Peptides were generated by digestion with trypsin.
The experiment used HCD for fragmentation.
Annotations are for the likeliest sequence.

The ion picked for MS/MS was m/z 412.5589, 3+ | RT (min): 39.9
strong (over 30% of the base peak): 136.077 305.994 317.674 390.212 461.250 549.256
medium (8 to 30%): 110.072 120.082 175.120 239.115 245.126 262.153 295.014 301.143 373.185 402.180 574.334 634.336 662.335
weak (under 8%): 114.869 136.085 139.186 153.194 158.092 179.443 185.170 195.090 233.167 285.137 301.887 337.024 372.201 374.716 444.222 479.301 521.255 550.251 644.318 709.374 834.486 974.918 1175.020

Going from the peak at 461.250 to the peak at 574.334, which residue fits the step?
Gap of 113.084 observed, consistent with residue mass 113.084 for leucine or isoleucine (L/I).

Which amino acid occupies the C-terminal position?
The residue is arginine (R).

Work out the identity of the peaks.
175.120 [y_1+], 262.153 [y_2+], 390.212 [y_3+], 461.250 [y_4+], 574.334 [y_5+], 834.486 [y_7+], 402.180 [b_3+], 662.335 [b_5+], 158.092 [y_1-NH3+], 245.126 [y_2-NH3+], 372.201 [y_3-H2O+], 373.185 [y_3-NH3+], 444.222 [y_4-NH3+], 644.318 [b_5-H2O+], 634.336 [a_5+], 239.115 [TH internal], 285.137 [HF internal], 110.072 [imm. H], 120.082 [imm. F], 136.077 [imm. Y]

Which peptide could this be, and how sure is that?
YTHFLLAQSR
Assignment confidence: 0.99
Could also be: none

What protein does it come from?
DNA cross-link repair 1A protein (DCLRE1A, Q6PJP8), residues 172 to 181.